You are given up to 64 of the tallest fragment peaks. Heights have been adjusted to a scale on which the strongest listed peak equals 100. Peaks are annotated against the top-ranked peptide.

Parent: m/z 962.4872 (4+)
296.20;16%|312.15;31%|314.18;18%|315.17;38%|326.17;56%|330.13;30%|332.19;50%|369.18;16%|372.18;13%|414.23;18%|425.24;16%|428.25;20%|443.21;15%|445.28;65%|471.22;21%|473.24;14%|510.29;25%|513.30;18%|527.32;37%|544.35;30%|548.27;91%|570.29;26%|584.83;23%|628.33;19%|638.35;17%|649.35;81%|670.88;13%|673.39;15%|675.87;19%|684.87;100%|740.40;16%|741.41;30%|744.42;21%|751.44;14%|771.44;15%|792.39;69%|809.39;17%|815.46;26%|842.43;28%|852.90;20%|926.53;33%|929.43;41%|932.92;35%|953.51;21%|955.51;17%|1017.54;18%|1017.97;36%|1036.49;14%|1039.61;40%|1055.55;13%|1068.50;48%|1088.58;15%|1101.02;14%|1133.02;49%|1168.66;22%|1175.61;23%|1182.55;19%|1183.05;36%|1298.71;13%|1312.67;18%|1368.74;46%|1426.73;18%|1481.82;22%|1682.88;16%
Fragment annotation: 332.19 y3 +QGK | 445.28 y4 +L | 544.35 y5 +V | 673.39 y6 +E | 744.42 y7 +A | 815.46 y8 +A | 1017.54 y10 +AM | 1088.58 y11 +A | 1175.61 y12 +S | 1312.67 y13 +H | 809.39 y16^2 +GM[Oxidation]T | 852.90 y17^2 +S | 932.92 y18^2 +C[Carbamidomethyl] | 1017.97 y20^2 +IG | 1068.50 y21^2 +T | 1133.02 y22^2 +E | 1182.55 y23^2 +V | 428.25 b4 | 527.32 b5 +V | 414.23 b8^2 +KN[Deamidated]G | 926.53 b9 +V | 1039.61 b10 +I | 1168.66 b11 +E | 584.83 b11^2 | 649.35 b12^2 +E | 1368.74 b13 +A | 684.87 b13^2 | 1481.82 b14 +L | 741.41 b14^2 | 314.18 y3-18 | 315.17 y3-17 | 1036.49 y21-64^2 | 1101.02 y22-64^2 | 296.20 b3-18 | 510.29 b5-17 | 675.87 b13-18^2 | 330.13 int(EEA) | 372.18 int(IEE) | 443.21 int(IEEA) | 1183.05 y23^2 M+1
Putative peptide: LSLNVKN[Deamidated]GVIEEALVETIGC[Carbamidomethyl]SGM[Oxidation]THSAAMAAEVLQGK picked at isotope +2
Reliability: fairly high, 90%
Molecular formula: C162H274N44O57S3 | Matched intensity: 66% | Bonds covered: 25 of 36 | Taxon: Roseburia intestinalis | Measured neutral mass: 3845.920 Da (M+2 peak)

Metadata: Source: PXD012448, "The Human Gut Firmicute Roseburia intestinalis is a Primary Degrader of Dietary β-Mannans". Origin (species): Roseburia intestinalis L1-82. The sample: strain: L1-82; genome: PRJNA30005; medium: YCFA with 0.5% glucose; time: mid-exponential phase. Proteolysis was carried out with trypsin. Mass spectrometer Q Exactive, fragmentation HCD.